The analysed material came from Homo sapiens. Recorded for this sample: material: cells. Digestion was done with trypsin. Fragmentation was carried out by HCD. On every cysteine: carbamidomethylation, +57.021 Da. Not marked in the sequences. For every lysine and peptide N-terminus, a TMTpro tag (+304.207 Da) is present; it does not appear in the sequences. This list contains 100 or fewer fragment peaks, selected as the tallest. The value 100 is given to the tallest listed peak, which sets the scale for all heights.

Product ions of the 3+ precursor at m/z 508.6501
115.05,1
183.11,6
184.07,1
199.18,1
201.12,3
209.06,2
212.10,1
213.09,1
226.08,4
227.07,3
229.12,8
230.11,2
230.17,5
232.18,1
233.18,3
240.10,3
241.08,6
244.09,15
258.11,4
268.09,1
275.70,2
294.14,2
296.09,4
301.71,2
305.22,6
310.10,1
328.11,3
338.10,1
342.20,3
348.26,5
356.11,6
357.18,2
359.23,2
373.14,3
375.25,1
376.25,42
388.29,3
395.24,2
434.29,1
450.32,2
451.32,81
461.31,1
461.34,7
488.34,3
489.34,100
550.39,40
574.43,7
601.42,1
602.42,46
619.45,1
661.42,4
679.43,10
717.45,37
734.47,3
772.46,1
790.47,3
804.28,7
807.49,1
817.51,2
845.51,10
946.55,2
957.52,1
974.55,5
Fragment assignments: 451.32 -> y1 +K, 550.39 -> y2 +V, 275.70 -> y2++, 679.43 -> y3 +E, 807.49 -> y4 +Q, 376.25 -> b1 +A, 489.34 -> b2 +L, 602.42 -> b3 +I, 717.45 -> b4 +D, 845.51 -> b5 +Q, 974.55 -> b6 +E, 434.29 -> y1-NH3, 661.42 -> y3-H2O, 790.47 -> y4-NH3, 395.24 -> y4-H2O++, 957.52 -> b6-NH3, 348.26 -> a1, 461.34 -> a2, 574.43 -> a3, 817.51 -> a5, 946.55 -> a6, 201.12 -> int ID-CO, 229.12 -> int ID, 230.11 -> int QE-CO, 240.10 -> int QE-H2O, 244.09 -> int DQ, 258.11 -> int QE, 342.20 -> int LID, 357.18 -> int IDQ, 373.14 -> int DQE, 305.22 -> intact tag
Leading candidate: ALIDQEVK
Confidence in the match: 0.99
Mods: only the fixed ones; Chemical formula: C56[13C]14H120N12[15N]4O20; Mass error: +4.5 ppm; Protein match: Acyl-protein thioesterase 1 (LYPLA1, O75608); Protein positions: 98-105; Taxon: Homo sapiens